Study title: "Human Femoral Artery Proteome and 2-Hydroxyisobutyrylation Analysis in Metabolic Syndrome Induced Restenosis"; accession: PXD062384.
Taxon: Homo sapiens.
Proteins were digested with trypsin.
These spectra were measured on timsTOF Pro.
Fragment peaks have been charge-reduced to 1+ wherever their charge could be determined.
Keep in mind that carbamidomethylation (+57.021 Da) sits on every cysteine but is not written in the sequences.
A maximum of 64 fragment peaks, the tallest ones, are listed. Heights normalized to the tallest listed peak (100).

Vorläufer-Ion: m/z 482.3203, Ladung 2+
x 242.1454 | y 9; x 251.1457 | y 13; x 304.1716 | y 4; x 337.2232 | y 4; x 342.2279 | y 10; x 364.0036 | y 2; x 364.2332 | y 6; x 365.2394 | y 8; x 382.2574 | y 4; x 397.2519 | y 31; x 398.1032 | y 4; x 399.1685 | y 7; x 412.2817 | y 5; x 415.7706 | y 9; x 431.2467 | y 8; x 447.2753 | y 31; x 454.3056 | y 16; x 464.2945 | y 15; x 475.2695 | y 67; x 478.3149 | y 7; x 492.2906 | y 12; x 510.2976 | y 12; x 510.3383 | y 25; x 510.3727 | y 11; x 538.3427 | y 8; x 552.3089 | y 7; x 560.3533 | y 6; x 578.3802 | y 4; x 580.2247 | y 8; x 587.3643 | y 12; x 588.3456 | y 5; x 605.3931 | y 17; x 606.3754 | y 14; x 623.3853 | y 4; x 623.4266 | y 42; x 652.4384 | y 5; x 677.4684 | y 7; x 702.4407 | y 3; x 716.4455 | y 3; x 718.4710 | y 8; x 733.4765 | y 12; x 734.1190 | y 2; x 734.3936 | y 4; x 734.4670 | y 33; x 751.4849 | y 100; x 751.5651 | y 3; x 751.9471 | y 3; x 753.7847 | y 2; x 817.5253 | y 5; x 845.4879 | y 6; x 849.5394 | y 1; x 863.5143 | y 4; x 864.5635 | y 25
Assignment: VIQLLHLK (very likely); VIQLLHIK (long shot)
These differ only by I and L, which have the same mass.
PTMs: none
Formula: C46H82N12O10
Calculated monoisotopic mass: 962.6277 Da
Matched intensity: 44%
Neutral mass: 962.626 Da
Peak annotations for the first candidate:
ion	m/z
y3+ +HLK	397.2519
y4+ +L	510.3383
y5+ +L	623.4266
y6+ +Q	751.4849
y7+ +I	864.5635
b4+	454.3056
b7+ +LHL	817.5253
y6-NH3+	734.4670
int(LLH)	364.2332
int(QLLH)	492.2906